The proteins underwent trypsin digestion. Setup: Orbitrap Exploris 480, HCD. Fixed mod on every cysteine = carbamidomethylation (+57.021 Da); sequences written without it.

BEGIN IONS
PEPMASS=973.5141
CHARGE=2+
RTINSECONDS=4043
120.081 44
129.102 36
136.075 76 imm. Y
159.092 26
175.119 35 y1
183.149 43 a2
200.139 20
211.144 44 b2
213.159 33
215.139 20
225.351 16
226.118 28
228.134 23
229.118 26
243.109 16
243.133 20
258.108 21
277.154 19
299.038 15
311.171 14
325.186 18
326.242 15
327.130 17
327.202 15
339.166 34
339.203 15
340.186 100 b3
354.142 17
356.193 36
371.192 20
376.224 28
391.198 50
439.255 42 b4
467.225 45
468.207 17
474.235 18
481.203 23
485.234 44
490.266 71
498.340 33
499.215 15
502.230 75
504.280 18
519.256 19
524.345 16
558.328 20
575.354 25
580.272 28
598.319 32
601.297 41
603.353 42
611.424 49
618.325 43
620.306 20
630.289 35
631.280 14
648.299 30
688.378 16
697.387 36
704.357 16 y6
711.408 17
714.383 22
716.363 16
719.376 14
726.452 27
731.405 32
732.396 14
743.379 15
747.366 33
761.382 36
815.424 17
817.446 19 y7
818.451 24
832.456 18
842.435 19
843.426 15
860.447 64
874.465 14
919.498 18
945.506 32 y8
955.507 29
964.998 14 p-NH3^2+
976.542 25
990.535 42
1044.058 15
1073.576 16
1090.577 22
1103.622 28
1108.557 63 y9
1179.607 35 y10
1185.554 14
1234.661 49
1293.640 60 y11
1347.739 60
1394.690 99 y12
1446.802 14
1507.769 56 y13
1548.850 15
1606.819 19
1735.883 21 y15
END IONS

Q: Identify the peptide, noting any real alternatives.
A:
1. PLEVLTNAYQISLEEAR, probability 0.99

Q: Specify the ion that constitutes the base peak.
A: m/z 340.186 represents b3, namely the first 3 residues (PLE), charge 1+.

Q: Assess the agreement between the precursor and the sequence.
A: Compared with the calculated m/z (973.5151), the error amounts to -1.0 ppm.

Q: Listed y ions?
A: y1, y6, y7, y8, y9, y10, y11, y12, y13 and y15.